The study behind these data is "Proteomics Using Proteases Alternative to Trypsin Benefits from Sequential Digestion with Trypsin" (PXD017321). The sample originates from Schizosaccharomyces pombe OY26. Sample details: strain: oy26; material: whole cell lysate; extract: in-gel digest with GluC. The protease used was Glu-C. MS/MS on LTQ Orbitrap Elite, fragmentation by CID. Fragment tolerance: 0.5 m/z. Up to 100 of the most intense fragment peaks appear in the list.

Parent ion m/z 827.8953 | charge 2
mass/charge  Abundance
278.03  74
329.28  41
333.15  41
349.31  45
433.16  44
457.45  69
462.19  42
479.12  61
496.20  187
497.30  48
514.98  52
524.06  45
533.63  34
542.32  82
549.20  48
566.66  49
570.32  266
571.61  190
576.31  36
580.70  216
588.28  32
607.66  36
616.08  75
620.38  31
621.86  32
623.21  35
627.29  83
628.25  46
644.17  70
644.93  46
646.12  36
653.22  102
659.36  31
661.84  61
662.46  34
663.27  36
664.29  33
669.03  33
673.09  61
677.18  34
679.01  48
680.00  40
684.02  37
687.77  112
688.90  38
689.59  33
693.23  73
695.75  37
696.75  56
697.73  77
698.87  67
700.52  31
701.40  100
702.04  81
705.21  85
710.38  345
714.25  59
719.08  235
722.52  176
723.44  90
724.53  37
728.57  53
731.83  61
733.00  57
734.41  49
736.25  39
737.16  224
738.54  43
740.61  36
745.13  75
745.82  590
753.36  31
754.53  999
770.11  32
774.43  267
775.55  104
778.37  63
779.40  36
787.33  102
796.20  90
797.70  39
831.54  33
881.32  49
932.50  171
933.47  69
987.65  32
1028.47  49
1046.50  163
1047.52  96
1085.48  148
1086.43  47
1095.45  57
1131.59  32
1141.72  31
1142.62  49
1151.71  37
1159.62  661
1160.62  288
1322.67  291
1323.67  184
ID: TARQLGM[Oxidation]GTNIYNAE 99%
PTMs: oxidation on M7 | Theoretical neutral mass: 1653.7781 Da | Share of listed intensity explained: 47% | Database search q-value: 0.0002 | Protein: Plasma membrane ATPase 1 (pma1, P09627) | Position in protein: 566-580 | Neutral mass: 1653.776 Da | Residues whose order the peaks leave open: T1-R3, Q4-L5
Matched peaks: b3 (329.28); y3 (333.15); y4 (496.20); y4+i (497.30); a5 (542.32); b5 (570.32); b6 (627.29); b13(2+) (719.08); b14(2+) (754.53); b7 (774.43); b7+i (775.55); b8 (831.54); y8 (881.32); b9 (932.50); b9+i (933.47); b10 (1046.50); b10+i (1047.52); y10 (1085.48); y10+i (1086.43); a11 (1131.59); b11-NH3 (1142.62); b11 (1159.62); b11+i (1160.62); b12 (1322.67); b12+i (1323.67)